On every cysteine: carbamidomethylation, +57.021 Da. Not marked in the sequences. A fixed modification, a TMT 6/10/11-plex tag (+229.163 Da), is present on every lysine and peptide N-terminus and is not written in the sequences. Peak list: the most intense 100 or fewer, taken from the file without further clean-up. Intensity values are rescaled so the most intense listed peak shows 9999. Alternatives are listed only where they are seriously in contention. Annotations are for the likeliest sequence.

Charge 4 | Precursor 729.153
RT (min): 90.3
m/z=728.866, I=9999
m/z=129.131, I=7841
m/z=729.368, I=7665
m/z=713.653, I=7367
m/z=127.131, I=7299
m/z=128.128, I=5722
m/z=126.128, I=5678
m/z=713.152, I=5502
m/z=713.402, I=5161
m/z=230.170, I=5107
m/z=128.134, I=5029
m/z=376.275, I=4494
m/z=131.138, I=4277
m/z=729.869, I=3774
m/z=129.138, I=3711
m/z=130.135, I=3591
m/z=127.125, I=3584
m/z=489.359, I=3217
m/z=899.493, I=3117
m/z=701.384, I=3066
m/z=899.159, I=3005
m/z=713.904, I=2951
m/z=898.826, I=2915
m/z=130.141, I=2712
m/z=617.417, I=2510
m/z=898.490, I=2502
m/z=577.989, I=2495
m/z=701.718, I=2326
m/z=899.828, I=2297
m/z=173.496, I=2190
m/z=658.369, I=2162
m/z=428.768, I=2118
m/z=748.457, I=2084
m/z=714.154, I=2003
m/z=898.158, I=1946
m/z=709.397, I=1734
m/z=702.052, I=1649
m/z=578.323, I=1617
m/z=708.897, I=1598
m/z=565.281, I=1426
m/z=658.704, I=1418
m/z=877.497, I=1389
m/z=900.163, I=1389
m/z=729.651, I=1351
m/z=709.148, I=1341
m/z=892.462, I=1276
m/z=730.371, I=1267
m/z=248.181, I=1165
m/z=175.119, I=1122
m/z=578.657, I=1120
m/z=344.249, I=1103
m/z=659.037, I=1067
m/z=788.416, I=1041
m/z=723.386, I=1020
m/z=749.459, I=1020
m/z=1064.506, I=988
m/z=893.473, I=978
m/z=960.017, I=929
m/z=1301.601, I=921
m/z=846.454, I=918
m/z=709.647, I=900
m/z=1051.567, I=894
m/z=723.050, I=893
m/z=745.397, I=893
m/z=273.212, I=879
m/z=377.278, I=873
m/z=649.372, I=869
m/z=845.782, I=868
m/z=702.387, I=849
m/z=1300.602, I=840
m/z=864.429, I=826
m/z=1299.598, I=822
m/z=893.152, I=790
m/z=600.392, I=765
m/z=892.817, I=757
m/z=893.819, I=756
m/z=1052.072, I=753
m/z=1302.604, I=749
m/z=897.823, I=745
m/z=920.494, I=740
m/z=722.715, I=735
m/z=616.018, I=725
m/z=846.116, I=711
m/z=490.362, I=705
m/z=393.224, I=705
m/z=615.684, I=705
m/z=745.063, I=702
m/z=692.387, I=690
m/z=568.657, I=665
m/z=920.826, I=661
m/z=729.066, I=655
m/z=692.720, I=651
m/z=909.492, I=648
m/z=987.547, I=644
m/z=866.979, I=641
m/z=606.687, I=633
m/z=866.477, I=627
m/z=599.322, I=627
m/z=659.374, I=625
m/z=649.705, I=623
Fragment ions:
126.128  tag reporter
127.125  tag reporter
127.131  tag reporter
128.128  tag reporter
128.134  tag reporter
129.131  tag reporter
129.138  tag reporter
130.135  tag reporter
130.141  tag reporter
131.138  tag reporter
230.170  tag ion
273.212  a(1)
376.275  y(1)
377.278  y(1) iso1
489.359  y(2)
490.362  y(2) iso1
599.322  b(9)+++
600.392  y(3)-NH3
617.417  y(3)
713.152  precursor-CH4SO++++
713.402  precursor-CH4SO++++ iso1
713.653  precursor-CH4SO++++ iso2
713.904  precursor-CH4SO++++ iso3
722.715  b(12)+++
723.050  b(12)+++ iso1
723.386  b(12)+++ iso2
748.457  y(4)
749.459  y(4) iso1
877.497  y(5)
987.547  y(6)-H2O
Potential peptides: {"AM[Oxidation]KDEEKMEIQEMQLK": "50%", "AM[Oxidation]KDEEKMELQEMQLK": "50%"}
The I/L forms fit the peaks equally well.

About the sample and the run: Derived from Sus scrofa domesticus. Experimental condition: strain: Large White; material: myocardial tissue. Protease for the digest: trypsin. Spectra from Orbitrap Fusion, fragmentation method HCD.